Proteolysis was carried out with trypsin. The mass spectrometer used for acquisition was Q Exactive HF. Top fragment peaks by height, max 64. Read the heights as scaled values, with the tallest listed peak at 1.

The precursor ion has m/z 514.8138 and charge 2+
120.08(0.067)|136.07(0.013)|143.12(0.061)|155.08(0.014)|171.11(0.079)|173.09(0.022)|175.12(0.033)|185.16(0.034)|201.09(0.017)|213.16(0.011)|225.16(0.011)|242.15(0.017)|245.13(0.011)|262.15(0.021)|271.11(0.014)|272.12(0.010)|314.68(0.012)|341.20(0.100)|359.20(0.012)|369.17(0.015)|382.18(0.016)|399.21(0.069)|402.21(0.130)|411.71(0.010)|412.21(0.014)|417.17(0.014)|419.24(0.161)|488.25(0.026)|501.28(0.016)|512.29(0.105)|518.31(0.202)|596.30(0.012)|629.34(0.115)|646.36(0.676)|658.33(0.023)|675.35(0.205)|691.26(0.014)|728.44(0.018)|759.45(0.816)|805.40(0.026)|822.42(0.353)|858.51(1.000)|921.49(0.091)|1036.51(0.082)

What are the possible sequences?
AVVIQVPFR
Conf.: 99%

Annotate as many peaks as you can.
Imm-F = 120.08, a2 = 143.12, b2 = 171.11, y1 = 175.12, int. VI-CO = 185.16, int. VI = 213.16, int. IQ = 242.15, int. PF = 245.13, y3-NH3 = 402.21, y3 = 419.24, y4-NH3 = 501.28, y4 = 518.31, y5-NH3 = 629.34, y5 = 646.36, y6 = 759.45, y7 = 858.51
Likely also present: EAFPGDVFYLHSR (3+), giving b2 = 201.09, y2 = 262.15, y3 = 399.21, y4 = 512.29, y5 = 675.35, y6 = 822.42, y7 = 921.49, y8 = 1036.51